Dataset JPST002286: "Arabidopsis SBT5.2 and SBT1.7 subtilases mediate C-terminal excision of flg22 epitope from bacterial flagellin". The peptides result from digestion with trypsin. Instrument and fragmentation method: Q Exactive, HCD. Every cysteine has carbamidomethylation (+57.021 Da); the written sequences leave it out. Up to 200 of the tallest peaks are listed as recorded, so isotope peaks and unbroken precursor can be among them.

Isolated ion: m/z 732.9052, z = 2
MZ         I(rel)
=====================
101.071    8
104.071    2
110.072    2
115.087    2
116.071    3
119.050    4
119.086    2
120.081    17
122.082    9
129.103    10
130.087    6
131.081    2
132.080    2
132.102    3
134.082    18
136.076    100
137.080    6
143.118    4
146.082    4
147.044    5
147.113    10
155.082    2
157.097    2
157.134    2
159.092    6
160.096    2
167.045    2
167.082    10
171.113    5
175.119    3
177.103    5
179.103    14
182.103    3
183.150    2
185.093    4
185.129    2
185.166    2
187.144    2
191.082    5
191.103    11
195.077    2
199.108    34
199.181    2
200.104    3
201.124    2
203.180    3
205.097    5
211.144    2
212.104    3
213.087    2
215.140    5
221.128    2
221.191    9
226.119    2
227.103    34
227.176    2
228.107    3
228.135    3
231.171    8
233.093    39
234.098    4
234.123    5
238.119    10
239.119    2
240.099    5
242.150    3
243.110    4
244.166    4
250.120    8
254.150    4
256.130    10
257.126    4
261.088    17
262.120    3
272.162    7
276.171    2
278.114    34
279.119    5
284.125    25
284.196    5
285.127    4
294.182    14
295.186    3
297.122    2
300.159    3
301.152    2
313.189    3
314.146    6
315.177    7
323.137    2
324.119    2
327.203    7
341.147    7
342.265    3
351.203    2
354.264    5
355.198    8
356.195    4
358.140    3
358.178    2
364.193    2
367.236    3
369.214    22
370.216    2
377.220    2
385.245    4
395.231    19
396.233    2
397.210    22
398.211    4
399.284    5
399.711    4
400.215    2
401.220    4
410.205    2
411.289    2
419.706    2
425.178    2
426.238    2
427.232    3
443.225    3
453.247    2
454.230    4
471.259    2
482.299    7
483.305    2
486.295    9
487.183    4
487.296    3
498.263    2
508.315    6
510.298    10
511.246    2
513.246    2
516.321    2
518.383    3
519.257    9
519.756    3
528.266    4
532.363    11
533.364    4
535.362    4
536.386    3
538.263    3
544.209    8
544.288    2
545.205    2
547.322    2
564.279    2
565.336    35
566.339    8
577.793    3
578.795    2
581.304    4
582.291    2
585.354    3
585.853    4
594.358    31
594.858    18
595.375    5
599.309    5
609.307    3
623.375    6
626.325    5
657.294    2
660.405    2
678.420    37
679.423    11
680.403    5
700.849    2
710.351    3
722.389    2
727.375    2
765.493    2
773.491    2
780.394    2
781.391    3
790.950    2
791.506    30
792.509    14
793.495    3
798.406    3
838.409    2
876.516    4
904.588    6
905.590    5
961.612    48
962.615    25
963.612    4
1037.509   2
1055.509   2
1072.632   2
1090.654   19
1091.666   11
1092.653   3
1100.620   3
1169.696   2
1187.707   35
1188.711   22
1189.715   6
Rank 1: YNPEGLILGLTFK 99%
Molecular formula: C70H109N15O19; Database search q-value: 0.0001; Protein match: Thiohydroximate-O-sulfate sulfur/sulfate-lyase (nitrile-forming) NSP4 (NSP4, O04316); Residues: 84-96; Observed mass: 1463.796 Da
Annotation:
y1	147.113
y2	294.182
y3	395.231
y4	508.315
y5	565.336
y6	678.420
y7	791.506
y8	904.588
y9	961.612
y10	1090.654
y11	1187.707
y11++	594.358
b2	278.114
y1-H2O	129.103
y1-NH3	130.087
y2-H2O	276.171
y3-H2O	377.220
y5-H2O	547.322
y6-H2O	660.405
y7-H2O	773.491
y11-H2O	1169.696
y11-H2O++	585.354
b2-NH3	261.088
b3-NH3	358.140
b4-NH3	487.183
b5-NH3	544.209
b6-NH3	657.294
a2	250.120
internal GL-CO	143.118
internal GL	171.113
internal LT-CO	187.144
internal PE-CO	199.108
internal LI-CO	199.181
internal NP	212.104
internal LT	215.140
internal PE	227.103
internal LI	227.176
internal GLT-H2O	254.150
internal GLT	272.162
internal PEG	284.125
internal GLI	284.196
internal EGL	300.159
internal NPE-H2O	323.137
internal NPE	341.147
internal LGLT	385.245
internal PEGL	397.210
internal PEGLIL	623.375
imm(F)	120.081
imm(Y)	136.076
imm(Y) 13C	137.080
internal PE 13C	228.107
b2 13C	279.119
internal PEG 13C	285.127
y2 13C	295.186
y3 13C	396.233
internal PEGL 13C	398.211
y5 13C	566.339
y11-H2O++ 13C	585.853
y11++ 13C	594.858
y6 13C	679.423
y7 13C	792.509
y8 13C	905.590
y9 13C	962.615
y9 13C2	963.612
y10 13C	1091.666
y11 13C	1188.711
y11 13C2	1189.715